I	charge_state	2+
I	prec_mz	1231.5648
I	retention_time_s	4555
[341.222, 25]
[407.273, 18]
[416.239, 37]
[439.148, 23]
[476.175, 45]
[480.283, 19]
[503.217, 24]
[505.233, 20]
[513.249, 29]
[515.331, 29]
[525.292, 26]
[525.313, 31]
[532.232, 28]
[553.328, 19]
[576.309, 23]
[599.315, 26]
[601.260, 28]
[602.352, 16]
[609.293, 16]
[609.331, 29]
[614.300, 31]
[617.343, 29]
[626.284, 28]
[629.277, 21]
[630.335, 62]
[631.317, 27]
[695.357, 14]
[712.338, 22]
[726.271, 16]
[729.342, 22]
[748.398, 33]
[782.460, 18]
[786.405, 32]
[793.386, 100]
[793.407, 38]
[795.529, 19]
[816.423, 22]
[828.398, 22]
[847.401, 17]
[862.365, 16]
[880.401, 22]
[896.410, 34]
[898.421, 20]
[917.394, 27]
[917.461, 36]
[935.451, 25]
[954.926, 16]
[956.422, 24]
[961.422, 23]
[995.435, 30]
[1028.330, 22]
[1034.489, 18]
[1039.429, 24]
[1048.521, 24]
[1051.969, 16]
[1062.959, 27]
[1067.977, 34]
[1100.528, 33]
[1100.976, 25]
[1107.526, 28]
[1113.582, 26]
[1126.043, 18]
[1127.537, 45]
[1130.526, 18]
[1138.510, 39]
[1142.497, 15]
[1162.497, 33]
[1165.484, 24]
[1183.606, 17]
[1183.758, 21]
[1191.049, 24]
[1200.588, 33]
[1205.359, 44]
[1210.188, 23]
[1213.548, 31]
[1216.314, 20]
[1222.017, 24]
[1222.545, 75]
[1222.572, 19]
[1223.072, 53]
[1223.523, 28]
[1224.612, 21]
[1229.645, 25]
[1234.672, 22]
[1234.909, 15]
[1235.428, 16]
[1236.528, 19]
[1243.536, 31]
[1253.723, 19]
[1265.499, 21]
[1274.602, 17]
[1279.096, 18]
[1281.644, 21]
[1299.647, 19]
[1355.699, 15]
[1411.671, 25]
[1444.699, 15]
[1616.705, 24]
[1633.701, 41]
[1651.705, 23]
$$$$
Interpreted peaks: none made
Call: no peptide assigned
Precursor neutral mass: 2461.115 Da

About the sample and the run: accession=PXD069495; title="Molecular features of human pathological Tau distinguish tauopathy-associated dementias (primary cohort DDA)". organism=Homo sapiens. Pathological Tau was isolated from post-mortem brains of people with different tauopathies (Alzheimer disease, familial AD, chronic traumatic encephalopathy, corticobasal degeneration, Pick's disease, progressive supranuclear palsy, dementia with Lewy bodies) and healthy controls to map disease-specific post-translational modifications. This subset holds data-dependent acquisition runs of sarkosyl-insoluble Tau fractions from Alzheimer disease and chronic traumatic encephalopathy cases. Sample details: material: cerebral cortex; clinical group: chronic traumatic encephalopathy; extract: sarkosyl-insoluble fraction. Proteins were proteolysed with trypsin. MS used: timsTOF Pro.